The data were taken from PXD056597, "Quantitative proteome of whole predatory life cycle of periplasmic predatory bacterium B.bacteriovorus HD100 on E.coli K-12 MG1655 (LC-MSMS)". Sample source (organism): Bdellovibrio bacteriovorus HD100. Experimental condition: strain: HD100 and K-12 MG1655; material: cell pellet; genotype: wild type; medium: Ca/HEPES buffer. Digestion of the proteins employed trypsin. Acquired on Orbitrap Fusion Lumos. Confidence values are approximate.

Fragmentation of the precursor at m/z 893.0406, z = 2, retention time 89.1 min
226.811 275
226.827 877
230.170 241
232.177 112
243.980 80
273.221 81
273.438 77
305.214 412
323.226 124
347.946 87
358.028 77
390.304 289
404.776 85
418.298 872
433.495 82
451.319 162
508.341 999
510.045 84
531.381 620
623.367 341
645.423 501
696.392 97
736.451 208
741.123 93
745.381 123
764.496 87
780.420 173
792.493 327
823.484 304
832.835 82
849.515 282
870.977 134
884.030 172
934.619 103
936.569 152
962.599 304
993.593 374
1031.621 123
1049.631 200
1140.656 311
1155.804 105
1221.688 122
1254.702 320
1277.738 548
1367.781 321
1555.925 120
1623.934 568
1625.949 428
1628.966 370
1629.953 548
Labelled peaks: 451.319 -> y1 +K(+304.21); 508.341 -> y2 +G; 623.367 -> y3 +D; 736.451 -> y4 +L; 823.484 -> y5 +S; 936.569 -> y6 +L; 993.593 -> y7 +G; 1140.656 -> y8 +F; 1254.702 -> y9 +N; 1367.781 -> y10 +L; 418.298 -> b1 +(+304.21)-L; 531.381 -> b2 +L; 645.423 -> b3 +N; 792.493 -> b4 +F; 849.515 -> b5 +G; 962.599 -> b6 +L; 1049.631 -> b7 +S; 1277.738 -> b9 +LD; 1031.621 -> b7-H2O; 390.304 -> a1; 764.496 -> a4; 884.030 -> prec-H2O^2; 305.214 -> whole tag
Suggested sequence: (+304.21)-LLNFGLSLDGK(+304.21) 99%
Modified residues: a TMTpro tag on the N-terminus and a TMTpro tag on K11
Theoretical neutral mass: 1784.0693 Da
Mass error: -1.5 ppm
Matched intensity: 61%
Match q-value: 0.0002
Species: Bdellovibrio bacteriovorus
Order not shown by the fragments: none